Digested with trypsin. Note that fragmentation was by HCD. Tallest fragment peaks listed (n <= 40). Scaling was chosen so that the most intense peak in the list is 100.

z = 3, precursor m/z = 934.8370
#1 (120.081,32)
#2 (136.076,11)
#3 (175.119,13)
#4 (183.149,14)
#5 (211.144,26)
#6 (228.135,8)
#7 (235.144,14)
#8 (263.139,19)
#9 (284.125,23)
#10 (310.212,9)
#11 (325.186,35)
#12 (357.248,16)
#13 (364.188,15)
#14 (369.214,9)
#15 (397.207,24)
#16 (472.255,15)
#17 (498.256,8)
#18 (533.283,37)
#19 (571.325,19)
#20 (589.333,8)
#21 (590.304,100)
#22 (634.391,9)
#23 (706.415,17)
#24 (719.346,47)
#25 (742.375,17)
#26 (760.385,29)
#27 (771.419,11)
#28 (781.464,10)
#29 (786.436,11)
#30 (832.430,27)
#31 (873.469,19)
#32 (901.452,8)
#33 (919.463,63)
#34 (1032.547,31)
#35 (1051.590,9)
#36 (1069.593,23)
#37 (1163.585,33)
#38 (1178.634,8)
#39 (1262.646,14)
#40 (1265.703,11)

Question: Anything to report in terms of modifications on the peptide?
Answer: No modifications to list.

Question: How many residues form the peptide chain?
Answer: It contains 25 residues.

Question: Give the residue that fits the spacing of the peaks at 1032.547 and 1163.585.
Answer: Delta = 131.038; match: methionine (M) (residue mass 131.040).

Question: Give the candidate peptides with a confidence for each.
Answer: VYTPGEIPIVPLNFVMISLEGPFNR [0.99]

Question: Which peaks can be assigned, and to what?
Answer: 120.081 [immonium F]; 136.076 [immonium Y]; 175.119 [y_1]; 183.149 [int IP-CO]; 211.144 [int IP]; 228.135 [int LN]; 235.144 [a_2]; 263.139 [b_2]; 284.125 [int PGE]; 310.212 [int PIV]; 325.186 [int PLN]; 364.188 [b_3]; 397.207 [int PGEI]; 472.255 [int PLNF]; 533.283 [y_4]; 571.325 [int PLNFV]; 590.304 [y_5]; 634.391 [int PIVPLN]; 719.346 [y_6]; 742.375 [b_7-H2O]; 760.385 [b_7]; 832.430 [y_7]; 901.452 [y_8-H2O]; 919.463 [y_8]; 1032.547 [y_9]; 1051.590 [b_10-H2O]; 1069.593 [b_10]; 1163.585 [y_10]; 1262.646 [y_11]

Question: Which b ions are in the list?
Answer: b2, b3, b7 and b10.